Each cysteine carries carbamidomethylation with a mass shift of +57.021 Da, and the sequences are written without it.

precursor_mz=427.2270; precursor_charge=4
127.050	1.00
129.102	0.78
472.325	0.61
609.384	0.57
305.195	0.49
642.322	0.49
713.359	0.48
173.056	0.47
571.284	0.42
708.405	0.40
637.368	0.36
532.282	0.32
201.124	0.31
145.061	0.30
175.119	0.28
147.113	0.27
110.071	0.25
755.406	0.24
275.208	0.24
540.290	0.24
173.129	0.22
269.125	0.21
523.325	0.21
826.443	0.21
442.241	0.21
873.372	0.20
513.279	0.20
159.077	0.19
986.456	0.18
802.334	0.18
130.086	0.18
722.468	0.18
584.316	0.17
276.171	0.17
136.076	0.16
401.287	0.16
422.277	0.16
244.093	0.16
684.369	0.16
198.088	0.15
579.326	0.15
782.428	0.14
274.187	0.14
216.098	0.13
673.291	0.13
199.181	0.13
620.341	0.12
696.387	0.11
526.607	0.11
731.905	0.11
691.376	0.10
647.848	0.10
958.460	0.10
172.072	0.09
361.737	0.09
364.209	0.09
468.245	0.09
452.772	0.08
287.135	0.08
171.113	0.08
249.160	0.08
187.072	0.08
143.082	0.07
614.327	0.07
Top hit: GDAAGRLDELANTFKK - almost certain
Formula: C73H120N22O25
Monoisotopic mass: 1704.8795 Da
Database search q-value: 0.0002
Species: Sulfurospirillum multivorans
Observed mass: 1704.879 Da
Fragment assignments: 129.102 (y1-H2O); 130.086 (y1-NH3); 145.061 (a2); 147.113 (y1); 173.056 (b2); 216.098 (a3); 244.093 (b3); 269.125 (internal ANT-H2O); 275.208 (y2); 287.135 (internal ANT); 422.277 (y3); 442.241 (internal GRLD); 523.325 (y4); 620.341 (y5-NH3); 637.368 (y5); 691.376 (y6-NH3); 696.387 (y12++); 708.405 (y6); 731.905 (y13++)
Probably mixed in: LSREEGNEALHALLR, charge 4, m/z 427.73; its peaks: 175.119 (y1); 201.124 (b2); 401.287 (y3); 472.325 (y4); 609.384 (y5); 722.468 (y6); 986.456 (b9)

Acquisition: Species listed for the study: Sulfurospirillum multivorans and Sulfurospirillum cavolei NBRC 109482. Recorded for this sample: material: cells; extract: crude extract, short SDS gel cleanup. Proteolysis: trypsin. Precursors were fragmented using HCD; instrument: Orbitrap Fusion.